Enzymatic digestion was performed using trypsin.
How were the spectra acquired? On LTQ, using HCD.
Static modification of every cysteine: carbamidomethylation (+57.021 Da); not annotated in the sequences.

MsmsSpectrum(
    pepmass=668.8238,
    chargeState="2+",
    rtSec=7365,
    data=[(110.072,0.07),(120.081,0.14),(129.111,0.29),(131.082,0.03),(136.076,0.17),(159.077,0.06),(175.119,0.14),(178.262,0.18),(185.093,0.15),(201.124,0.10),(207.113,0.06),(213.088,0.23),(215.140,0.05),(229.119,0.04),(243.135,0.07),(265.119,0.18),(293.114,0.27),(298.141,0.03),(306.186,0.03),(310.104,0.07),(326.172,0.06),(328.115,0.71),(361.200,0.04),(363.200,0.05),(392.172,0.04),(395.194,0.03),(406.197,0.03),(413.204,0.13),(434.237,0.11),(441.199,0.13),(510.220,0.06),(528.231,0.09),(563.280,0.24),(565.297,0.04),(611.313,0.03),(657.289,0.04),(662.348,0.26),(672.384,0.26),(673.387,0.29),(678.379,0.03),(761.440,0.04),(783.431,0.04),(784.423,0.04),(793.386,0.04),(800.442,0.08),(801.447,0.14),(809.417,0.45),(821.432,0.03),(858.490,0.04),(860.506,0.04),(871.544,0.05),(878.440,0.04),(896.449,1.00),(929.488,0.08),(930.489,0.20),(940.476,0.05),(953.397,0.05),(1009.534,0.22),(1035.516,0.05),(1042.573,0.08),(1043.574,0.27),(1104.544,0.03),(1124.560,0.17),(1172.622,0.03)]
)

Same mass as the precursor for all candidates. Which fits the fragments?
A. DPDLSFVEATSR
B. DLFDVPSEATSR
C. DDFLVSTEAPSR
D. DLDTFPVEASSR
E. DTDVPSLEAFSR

Pick A, DPDLSFVEATSR.

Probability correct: 99%
Matched peaks:
y8	896.449
b3	328.115
y7	809.417
y6	662.348
y5	563.280
b2	213.088
y9	1009.534
y10	1124.560
a2	185.093
y1	175.119
imm F	120.081
b4	441.199
a4	413.204
y4	434.237
int(LS)	201.124
b5	528.231
b3-18	310.104
int(PDL)	326.172
b5-18	510.220
y3	363.200
y8-18	878.440
int(DL)	229.119
b6-18	657.289
y11(2+)	611.313
Likely also present: YELEQPTIWR (2+), giving b2 293.114, y2 361.200, b3 406.197, y5 672.384, y6 800.442, y7 929.488, y8 1042.573